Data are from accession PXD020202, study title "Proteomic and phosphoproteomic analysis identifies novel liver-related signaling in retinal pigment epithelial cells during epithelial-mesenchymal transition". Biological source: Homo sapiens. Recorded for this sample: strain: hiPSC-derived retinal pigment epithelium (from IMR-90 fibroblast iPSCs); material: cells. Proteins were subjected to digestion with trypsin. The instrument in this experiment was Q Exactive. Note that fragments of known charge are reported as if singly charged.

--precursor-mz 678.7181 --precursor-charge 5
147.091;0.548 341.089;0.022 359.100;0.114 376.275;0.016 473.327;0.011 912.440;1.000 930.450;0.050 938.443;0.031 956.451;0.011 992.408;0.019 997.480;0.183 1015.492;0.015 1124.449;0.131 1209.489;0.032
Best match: [TMT6plex]-IERDSREHEEPTTSEMAEETYS[Phospho]PK[TMT6plex] (prob. 20%); or [TMT6plex]-IERDSREHEEPTTSEMAEETY[Phospho]SPK[TMT6plex] (prob. 10%); or [TMT6plex]-IERDSREHEEPTTS[Phospho]EMAEETYSPK[TMT6plex] (prob. 10%); or [TMT6plex]-IERDS[Phospho]REHEEPTTSEMAEETYSPK[TMT6plex] (prob. 5%); or other (prob. 55%)
Too few site-determining ions to place the modification firmly.
Neutral mass: 3388.554 Da
Peak identities for the first candidate: 376.275 -> y1, 473.327 -> y2